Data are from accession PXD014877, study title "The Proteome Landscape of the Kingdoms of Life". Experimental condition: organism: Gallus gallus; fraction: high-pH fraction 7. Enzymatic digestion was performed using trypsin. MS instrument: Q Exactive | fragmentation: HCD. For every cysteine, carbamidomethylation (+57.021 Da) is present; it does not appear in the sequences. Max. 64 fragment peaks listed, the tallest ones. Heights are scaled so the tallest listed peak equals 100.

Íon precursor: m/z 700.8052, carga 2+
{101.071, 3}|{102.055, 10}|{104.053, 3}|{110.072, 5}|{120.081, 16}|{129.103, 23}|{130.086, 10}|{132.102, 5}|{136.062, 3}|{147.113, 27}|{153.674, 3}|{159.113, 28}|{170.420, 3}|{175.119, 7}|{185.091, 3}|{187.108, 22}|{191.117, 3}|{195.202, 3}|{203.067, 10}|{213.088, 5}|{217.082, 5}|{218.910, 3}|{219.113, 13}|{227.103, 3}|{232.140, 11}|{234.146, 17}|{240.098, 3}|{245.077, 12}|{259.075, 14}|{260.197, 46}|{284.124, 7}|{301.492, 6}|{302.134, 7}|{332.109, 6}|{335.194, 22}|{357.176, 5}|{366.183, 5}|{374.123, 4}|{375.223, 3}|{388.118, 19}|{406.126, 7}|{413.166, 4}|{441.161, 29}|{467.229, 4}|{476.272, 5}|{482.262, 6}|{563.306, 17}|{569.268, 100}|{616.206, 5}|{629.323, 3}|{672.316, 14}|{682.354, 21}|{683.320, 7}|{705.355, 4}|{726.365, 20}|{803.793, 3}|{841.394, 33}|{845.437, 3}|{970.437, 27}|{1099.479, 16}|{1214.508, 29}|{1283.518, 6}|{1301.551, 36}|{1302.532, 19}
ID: VSDEEDYSSEIK, probability 0.99
Mods: none
Calculated mass: 1399.5991 Da
Explained intensity: 45%
Bonds covered: 9 of 11
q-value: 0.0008
Cleavage: one end was not made by the enzyme
Order not fixed by the main ion series: V1-S2, S9-E10
Interpreted peaks: 102.06 [immonium E] | 129.10 [y1-H2O+] | 130.09 [y1-NH3+] | 147.11 [y1+] | 159.11 [a2+] | 187.11 [b2+] | 203.07 [internal SD] | 217.08 [internal SE] | 245.08 [internal DE] | 260.20 [y2+] | 284.12 [b3-H2O+] | 302.13 [b3+] | 332.11 [internal SDE] | 413.17 [b4-H2O+] | 476.27 [y4+] | 563.31 [y5+] | 726.37 [y6+] | 841.39 [y7+] | 970.44 [y8+] | 1099.48 [y9+] | 1214.51 [y10+] | 1283.52 [y11-H2O+]